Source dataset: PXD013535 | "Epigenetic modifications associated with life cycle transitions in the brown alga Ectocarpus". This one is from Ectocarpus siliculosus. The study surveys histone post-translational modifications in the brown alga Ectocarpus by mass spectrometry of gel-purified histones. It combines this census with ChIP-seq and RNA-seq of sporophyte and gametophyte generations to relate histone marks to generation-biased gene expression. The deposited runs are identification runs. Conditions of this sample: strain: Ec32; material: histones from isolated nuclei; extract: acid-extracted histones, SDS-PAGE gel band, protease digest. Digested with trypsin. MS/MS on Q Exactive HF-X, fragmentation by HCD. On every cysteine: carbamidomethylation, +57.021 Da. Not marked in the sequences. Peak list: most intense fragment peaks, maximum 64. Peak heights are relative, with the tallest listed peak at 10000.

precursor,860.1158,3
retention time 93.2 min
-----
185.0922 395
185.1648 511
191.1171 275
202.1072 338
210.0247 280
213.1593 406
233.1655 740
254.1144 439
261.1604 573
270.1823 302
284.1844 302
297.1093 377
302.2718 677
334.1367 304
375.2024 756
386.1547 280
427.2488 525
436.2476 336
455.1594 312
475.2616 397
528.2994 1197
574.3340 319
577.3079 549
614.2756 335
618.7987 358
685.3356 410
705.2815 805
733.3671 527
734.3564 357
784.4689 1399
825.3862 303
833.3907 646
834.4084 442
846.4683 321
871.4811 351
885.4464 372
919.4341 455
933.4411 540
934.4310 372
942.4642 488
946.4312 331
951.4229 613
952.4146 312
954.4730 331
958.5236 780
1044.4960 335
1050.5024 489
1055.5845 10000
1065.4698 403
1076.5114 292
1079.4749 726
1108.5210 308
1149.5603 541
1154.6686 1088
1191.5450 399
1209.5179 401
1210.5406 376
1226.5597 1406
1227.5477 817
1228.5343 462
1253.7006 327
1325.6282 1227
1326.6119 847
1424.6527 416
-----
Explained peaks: 475.26 y5, 574.33 y6 +V, 784.47 y8 +PL, 436.25 y9²⁺ +S, 958.52 y10 +S, 1055.58 y11 +P, 528.30 y11²⁺, 1154.67 y12 +V, 1253.70 y13 +V, 261.16 b2 +FI, 375.20 b3 +N, 733.37 b7, 1079.47 b11, 1226.56 b12 +F, 1325.63 b13 +V, 427.25 y9-H2O²⁺, 946.43 b10-H2O, 1209.52 b12-NH3, 233.17 a2, 185.09 internal PS, 185.16 internal LV-CO, 213.16 internal LV
Sequences that fit:
  FINPGGFGSSDFVVVPSSPLVAASAR (0.99)
PTMs: none
Chemical formula: C118H180N30O35
Precursor mass error: +1.1 ppm
Protein's organism: Ectocarpus siliculosus
Residues the ladder does not order: F1-I2, P4-F7, G8-D11, P19-L20, A22-R26